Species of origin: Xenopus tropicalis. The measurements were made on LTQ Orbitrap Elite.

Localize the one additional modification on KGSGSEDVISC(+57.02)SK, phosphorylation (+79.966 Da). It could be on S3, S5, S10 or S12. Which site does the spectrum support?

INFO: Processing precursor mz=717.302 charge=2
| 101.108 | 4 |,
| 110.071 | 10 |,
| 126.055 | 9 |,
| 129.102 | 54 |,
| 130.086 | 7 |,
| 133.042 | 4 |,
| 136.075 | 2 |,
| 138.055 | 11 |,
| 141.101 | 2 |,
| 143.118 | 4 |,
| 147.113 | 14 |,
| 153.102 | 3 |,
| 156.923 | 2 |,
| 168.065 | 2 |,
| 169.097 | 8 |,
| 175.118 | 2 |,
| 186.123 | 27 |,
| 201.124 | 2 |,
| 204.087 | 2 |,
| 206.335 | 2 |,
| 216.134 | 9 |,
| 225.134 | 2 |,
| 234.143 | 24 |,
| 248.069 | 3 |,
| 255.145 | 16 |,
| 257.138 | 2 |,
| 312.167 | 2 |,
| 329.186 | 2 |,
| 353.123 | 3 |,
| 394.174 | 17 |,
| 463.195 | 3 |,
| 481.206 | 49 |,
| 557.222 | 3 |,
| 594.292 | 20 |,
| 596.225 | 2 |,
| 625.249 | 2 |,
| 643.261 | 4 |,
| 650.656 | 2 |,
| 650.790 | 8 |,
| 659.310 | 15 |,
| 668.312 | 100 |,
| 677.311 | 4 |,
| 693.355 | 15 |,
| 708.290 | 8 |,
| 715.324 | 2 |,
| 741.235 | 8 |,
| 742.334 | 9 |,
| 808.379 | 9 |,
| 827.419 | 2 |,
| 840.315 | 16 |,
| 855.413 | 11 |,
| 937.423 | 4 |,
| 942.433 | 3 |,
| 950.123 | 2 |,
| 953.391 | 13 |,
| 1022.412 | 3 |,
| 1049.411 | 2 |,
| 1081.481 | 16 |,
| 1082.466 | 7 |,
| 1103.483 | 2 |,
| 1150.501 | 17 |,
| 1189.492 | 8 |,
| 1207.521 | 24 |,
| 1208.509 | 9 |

The modification is located at S3, i.e. KGS(+79.97)GSEDVISC(+57.02)SK. Compatible with b3 at 353.123 and y10 at 1081.481: S3. Not compatible: S5. Judged by y4 at 481.206, y5 at 594.292 and y10 at 1081.481, the fit is to S3 and not to S10. On the basis of y2 at 234.143, y4 at 481.206 and y5 at 594.292, the site that fits is S3, not S12.

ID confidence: near certain, 98%
Peak identities: 101.108 (a1); 129.102 (y1-H2O); 130.086 (y1-NH3); 133.042 (immonium C(cam)); 147.113 (y1); 169.097 (b2-NH3); 186.123 (b2); 201.124 (internal-IS); 216.134 (y2-H2O); 234.143 (y2); 248.069 (internal-SC(+57.02)); 255.145 (b3-H3PO4); 312.167 (b4-H3PO4); 353.123 (b3); 394.174 (y3); 463.195 (y4-H2O); 481.206 (y4); 594.292 (y5); 643.261 (b7-H3PO4); 668.312 (precursor-H3PO4^2+); 693.355 (y6); 708.290 (precursor-H2O^2+); 741.235 (b7); 742.334 (b8-H3PO4); 808.379 (y7); 840.315 (b8); 855.413 (b9-H3PO4); 937.423 (y8); 942.433 (b10-H3PO4); 953.391 (b9); 1022.412 (b10-H2O); 1081.481 (y10); 1150.501 (y11-H3PO4); 1189.492 (b12-H3PO4); 1207.521 (y12-H3PO4); 1208.509 (y12-H3PO4 iso1)